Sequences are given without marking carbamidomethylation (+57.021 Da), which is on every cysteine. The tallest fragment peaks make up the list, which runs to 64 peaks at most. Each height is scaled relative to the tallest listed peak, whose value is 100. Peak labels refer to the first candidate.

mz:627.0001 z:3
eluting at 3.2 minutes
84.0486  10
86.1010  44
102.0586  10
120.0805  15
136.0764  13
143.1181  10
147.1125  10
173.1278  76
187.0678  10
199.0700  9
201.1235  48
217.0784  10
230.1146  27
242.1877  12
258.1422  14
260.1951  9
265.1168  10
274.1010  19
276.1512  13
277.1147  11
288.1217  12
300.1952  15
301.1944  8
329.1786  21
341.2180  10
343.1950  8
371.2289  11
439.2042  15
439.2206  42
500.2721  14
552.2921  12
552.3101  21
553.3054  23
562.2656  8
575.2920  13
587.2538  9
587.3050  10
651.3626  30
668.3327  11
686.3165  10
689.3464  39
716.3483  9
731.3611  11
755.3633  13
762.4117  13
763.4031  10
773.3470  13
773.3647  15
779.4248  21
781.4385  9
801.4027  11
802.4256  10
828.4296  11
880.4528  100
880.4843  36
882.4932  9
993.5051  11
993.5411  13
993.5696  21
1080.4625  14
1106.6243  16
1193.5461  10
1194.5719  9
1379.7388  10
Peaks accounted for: 147.1125 -> y1 | 276.1512 -> y2 | 439.2206 -> y3 | 552.3101 -> y4 | 651.3626 -> y5 | 779.4248 -> y6 | 880.4843 -> y7 | 993.5696 -> y8 | 1106.6243 -> y9 | 1379.7388 -> y12 | 201.1235 -> b2 | 300.1952 -> b3 | 371.2289 -> b4 | 500.2721 -> b5 | 587.3050 -> b6 | 773.3647 -> b8 | 258.1422 -> y2-H2O | 762.4117 -> y6-NH3 | 755.3633 -> b8-H2O | 173.1278 -> a2 | 230.1146 -> internal TQ | 274.1010 -> internal ESG | 288.1217 -> internal AES | 341.2180 -> internal QVL | 343.1950 -> internal ITQ | 136.0764 -> Imm-Y
Call: SIVAESGELITQVLYEK, secure, 99%
Chemical formula: C84H139N19O29
Calculated monoisotopic mass: 1877.9986 Da
Mass error: -10.7 ppm
Intensity explained: 48%
Cleavages seen: 14 of 16
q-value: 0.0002
Precursor neutral mass: 1877.978 Da

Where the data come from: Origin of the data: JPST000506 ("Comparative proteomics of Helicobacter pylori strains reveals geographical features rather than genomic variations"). Conditions of this sample: organism: Helicobacter pylori. Proteolysis: trypsin.